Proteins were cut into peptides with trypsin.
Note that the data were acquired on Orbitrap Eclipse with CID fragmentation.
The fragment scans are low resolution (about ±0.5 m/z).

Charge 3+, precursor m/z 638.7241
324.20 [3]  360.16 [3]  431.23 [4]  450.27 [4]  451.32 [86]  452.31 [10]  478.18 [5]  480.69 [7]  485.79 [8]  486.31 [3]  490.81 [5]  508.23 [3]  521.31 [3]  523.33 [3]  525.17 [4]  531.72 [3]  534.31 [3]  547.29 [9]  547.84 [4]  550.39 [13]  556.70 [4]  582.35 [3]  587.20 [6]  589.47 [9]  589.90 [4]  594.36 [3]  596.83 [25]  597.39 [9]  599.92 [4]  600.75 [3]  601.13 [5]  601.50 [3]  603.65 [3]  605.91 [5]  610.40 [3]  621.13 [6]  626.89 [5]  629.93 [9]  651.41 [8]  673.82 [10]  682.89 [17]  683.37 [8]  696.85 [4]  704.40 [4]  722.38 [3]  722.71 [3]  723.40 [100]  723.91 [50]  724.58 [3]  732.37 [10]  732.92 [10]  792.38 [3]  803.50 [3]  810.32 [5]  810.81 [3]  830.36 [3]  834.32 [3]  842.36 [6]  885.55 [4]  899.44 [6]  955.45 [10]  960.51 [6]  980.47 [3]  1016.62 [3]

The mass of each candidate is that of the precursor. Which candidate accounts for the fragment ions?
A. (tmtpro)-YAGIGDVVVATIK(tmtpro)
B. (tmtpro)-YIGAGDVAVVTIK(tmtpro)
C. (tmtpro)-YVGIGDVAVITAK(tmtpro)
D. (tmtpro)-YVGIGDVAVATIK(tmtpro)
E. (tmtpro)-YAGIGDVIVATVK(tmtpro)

E, which is (tmtpro)-YAGIGDVIVATVK(tmtpro).

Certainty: 0.99
Marked peaks: 451.32 (y1) | 550.39 (y2) | 651.41 (y3) | 722.38 (y4) | 723.91 (y12²⁺) | 980.47 (b7) | 547.29 (b8²⁺) | 596.83 (b9²⁺) | 682.89 (b11²⁺) | 732.37 (b12²⁺) | 803.50 (y5-H2O) | 521.31 (b2-H2O) | 673.82 (b11-H2O²⁺) | 723.40 (b12-H2O²⁺) | 452.31 (y1 iso1)